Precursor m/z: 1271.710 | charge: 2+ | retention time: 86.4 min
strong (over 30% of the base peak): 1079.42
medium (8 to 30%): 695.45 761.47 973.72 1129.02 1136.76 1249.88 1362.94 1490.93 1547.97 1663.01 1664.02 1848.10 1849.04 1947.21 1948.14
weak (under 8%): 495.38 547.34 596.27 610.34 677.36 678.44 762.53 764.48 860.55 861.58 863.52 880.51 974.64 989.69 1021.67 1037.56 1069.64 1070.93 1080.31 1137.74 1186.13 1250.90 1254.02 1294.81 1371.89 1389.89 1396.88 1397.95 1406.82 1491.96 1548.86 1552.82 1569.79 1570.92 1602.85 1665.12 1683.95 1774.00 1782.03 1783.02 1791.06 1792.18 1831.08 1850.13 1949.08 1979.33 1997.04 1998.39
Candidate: TANVPIVGQN[+0.9840]GQLLYLVTLSDVVK, probability 85% / TANVPIVGQNGQ[+0.9840]LLYLVTLSDVVK, probability 10%
Share of listed intensity explained: 84%; Backbone bonds with an ion: 15 of 23; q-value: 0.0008; Source protein: Inosine-5'-monophosphate dehydrogenase (Tb05.1P6.110, Q57ZS7); Position in protein: 191-214; Observed mass: 2541.405 Da
Matched peaks for the first candidate: y(5) (547.34), y(7) (761.47), y(8) (860.55), y(9) (973.72), y(10) (1136.76), y(11) (1249.88), y(12) (1362.94), y(13) (1490.93), y(14) (1547.97), y(15) (1663.01), y(16) (1791.06), y(17) (1848.10), y(18) (1947.21), y(20)++ (1079.42), y(21)++ (1129.02), b(7) (695.45), b(9) (880.51), b(14) (1406.82), b(15) (1569.79), b(17) (1782.03), y(16)-NH3 (1774.00), y(17)-NH3 (1831.08), y(19)-H2O++ (1021.67), b(7)-H2O (677.36), b(9)-NH3 (863.52), b(14)-NH3 (1389.89), b(15)-NH3 (1552.82), y(7) isotope (762.53), y(8) isotope (861.58), y(9) isotope (974.64), y(10) isotope (1137.74), y(11) isotope (1250.90), y(13) isotope (1491.96), y(14) isotope (1548.86), b(15) isotope (1570.92), y(15) isotope (1664.02), b(17) isotope (1783.02), y(16) isotope (1792.18), y(17) isotope (1849.04), y(18) isotope (1948.14)

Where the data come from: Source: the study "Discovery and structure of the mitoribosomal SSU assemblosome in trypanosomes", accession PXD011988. Species sampled: Trypanosoma brucei brucei TREU927. Experimental condition: strain: TREU927; material: affinity-purified mitoribosomal small subunit assembly intermediate. The proteins were cleaved with trypsin. Tandem mass spectra were obtained on LTQ Orbitrap Elite. Fragment masses are of low resolution, good to about 0.5 m/z.